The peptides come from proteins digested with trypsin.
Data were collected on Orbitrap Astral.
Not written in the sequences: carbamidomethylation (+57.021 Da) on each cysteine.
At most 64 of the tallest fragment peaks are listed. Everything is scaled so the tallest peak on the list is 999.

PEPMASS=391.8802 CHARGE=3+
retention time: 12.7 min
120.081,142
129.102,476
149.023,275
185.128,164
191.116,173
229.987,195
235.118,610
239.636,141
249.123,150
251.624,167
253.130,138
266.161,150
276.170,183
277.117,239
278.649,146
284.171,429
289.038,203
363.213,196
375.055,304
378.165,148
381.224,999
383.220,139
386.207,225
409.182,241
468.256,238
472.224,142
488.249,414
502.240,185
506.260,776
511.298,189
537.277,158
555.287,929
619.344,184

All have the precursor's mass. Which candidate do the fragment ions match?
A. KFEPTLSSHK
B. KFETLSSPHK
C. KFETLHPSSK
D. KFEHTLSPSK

B: KFETLSSPHK.

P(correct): 0.99
What each peak is:
- imm F, 120.081
- y1-H2O, 129.102
- y3 2+, 191.116
- PH internal, 235.118
- FE-CO internal, 249.123
- y2-H2O, 266.161
- b2, 276.170
- FE internal, 277.117
- y2, 284.171
- y3-H2O, 363.213
- FET internal, 378.165
- y3, 381.224
- precursor-NH3 3+, 386.207
- SSPH internal, 409.182
- y4, 468.256
- b4-H2O, 488.249
- b4, 506.260
- y5-H2O, 537.277
- y5, 555.287
- b5, 619.344